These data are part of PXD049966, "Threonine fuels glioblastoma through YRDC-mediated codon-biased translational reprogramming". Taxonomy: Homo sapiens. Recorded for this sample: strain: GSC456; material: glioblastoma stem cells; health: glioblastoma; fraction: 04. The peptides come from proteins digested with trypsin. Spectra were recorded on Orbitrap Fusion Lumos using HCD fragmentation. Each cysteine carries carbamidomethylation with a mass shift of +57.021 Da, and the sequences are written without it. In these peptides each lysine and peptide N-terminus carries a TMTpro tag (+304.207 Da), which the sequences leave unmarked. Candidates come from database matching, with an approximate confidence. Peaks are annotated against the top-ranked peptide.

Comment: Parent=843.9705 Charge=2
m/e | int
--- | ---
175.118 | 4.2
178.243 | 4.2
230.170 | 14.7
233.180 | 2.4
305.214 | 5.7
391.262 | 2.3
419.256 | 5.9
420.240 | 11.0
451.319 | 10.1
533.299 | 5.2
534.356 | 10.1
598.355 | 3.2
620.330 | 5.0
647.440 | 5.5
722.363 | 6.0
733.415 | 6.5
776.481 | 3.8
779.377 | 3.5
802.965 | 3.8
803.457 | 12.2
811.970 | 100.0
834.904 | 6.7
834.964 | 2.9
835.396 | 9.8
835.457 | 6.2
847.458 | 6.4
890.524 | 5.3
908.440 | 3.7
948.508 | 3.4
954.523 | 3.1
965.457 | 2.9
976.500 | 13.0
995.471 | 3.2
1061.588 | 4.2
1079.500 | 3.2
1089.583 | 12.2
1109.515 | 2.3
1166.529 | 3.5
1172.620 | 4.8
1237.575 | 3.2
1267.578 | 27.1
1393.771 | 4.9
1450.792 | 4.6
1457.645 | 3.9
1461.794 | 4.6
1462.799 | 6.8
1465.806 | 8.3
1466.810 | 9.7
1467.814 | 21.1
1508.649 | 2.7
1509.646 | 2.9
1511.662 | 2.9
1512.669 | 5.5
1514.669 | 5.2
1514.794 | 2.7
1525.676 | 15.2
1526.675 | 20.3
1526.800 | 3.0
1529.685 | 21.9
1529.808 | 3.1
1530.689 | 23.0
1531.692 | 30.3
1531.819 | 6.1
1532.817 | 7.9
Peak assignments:
mz,ion
451.319,y1
598.355,y2
954.523,y5
419.256,b1
533.299,b2
620.330,b3
733.415,b4
847.458,b5
976.500,b6
1089.583,b7
534.356,y2-64
647.440,y3-64
776.481,y4-64
890.524,y5-64
1172.620,b8-64
391.262,a1
948.508,a6
1061.588,a7
811.970,p-64^2+
834.964,p-18^2+
835.457,p-17^2+
305.214,intact tag
Peptide: NNSLNELM[Oxidation]K [probable]
Intensity explained: 39%
Backbone bonds with an ion: 8 of 8
Protein: Protein strawberry notch homolog 1 (SBNO1, A3KN83)
Observed mass: 1685.926 Da
Probable second peptide in the scan: DTSNWSNQFQR, 2+, precursor 843.91. Ions: y1 175.118, b4 722.363, y6 779.377, b5 908.440, y7 965.457, b6 995.471, y8 1079.500, b7 1109.515, y9 1166.529, b8 1237.575, y10 1267.578